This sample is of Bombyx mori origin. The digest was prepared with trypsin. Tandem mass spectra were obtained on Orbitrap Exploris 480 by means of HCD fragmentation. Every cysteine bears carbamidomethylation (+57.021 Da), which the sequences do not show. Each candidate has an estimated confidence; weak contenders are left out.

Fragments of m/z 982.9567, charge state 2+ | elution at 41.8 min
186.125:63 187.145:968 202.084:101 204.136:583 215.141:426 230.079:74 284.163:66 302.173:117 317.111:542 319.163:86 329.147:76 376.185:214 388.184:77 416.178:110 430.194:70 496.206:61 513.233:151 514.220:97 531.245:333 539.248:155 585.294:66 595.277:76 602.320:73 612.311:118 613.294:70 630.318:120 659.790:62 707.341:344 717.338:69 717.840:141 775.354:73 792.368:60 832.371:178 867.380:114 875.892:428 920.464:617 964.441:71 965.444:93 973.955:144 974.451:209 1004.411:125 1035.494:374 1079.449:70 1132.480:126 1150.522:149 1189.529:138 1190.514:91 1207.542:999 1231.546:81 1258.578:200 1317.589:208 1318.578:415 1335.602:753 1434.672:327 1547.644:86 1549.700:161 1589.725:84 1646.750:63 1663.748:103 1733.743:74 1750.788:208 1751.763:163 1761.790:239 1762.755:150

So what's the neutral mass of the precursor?
Neutral mass = 2 × (m/z − 1.00728) = 1963.899 Da.

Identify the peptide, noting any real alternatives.
TLSNDVQGDDGRPAYGDGK - very high

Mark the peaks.
y_2-H2O 186.125; a_2 187.145; internal SN 202.084; y_2 204.136; b_2 215.141; internal ND 230.079; b_3-H2O 284.163; b_3 302.173; internal SND 317.111; y_3 319.163; internal NDV 329.147; y_4 376.185; internal SNDV 416.178; internal LSND 430.194; b_5-H2O 513.233; b_5-NH3 514.220; b_5 531.245; y_5 539.248; a_6 602.320; b_6 630.318; y_13-NH3++ 659.790; y_7 707.341; y_14++ 717.840; y_15++ 775.354; y_16++ 832.371; y_17-NH3++ 867.380; y_17++ 875.892; y_9 920.464; parent-H2O++ 973.955; parent-NH3++ 974.451; y_10 1035.494; y_11 1150.522; y_12-H2O 1189.529; y_12-NH3 1190.514; y_12 1207.542; b_12 1258.578; y_13-H2O 1317.589; y_13-NH3 1318.578; y_13 1335.602; y_14 1434.672; y_15 1549.700; b_15 1589.725; b_16 1646.750; y_16 1663.748; y_17-NH3 1733.743; y_17 1750.788; b_17 1761.790